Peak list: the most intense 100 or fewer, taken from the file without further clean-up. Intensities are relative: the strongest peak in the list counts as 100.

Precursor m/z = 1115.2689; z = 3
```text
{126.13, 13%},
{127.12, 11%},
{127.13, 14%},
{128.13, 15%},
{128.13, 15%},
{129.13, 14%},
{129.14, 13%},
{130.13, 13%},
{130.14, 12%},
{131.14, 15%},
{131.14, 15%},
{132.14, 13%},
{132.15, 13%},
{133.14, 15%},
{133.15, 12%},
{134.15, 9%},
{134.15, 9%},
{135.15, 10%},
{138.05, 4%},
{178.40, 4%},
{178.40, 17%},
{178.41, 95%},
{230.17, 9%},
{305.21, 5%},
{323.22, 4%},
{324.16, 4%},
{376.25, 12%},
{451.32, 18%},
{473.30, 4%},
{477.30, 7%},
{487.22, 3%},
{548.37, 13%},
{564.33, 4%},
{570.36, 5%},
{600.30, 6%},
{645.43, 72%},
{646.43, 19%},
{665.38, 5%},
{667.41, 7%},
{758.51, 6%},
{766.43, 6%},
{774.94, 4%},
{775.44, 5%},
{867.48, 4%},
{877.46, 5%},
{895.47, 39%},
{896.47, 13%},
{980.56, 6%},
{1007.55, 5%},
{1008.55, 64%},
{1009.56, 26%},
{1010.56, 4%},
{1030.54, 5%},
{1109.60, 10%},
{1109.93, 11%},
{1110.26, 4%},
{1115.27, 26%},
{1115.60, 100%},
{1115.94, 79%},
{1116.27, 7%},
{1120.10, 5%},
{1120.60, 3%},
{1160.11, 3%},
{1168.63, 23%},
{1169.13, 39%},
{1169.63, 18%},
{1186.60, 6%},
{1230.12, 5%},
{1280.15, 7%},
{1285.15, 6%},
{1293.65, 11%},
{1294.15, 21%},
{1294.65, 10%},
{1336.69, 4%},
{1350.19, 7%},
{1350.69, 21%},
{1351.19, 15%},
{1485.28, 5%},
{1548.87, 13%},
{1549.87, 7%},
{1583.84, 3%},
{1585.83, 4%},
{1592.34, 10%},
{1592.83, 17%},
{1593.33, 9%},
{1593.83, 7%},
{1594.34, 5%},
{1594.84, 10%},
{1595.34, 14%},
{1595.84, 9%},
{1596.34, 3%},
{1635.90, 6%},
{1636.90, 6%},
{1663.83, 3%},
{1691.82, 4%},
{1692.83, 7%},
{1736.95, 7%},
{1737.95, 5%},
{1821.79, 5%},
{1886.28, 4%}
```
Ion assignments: none made
Best match: not identified

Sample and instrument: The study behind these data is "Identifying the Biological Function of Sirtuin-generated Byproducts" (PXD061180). organism=Homo sapiens. HCT116 NP-40 lysates treated 30 min with 1 mM metabolite or water, heated 48-58 °C, soluble fraction pooled, SP3 trypsin/LysC digestion, TMTpro labelling, basic RP fractionation (12 fractions), nanoLC-MS/MS on Orbitrap Fusion Lumos, HCD MS2. Sample details: strain: HCT116; material: cell lysate; extract: soluble fraction after 48-58 °C heat gradient; multiplexed treatments: water control, O-acetyl-ADP-ribose, ADP-ribose, nicotinamide, NAD, AMP (1 mM each). Digestion enzyme: trypsin. Mass spectrometer: Orbitrap Fusion Lumos. Fragmentation method: HCD.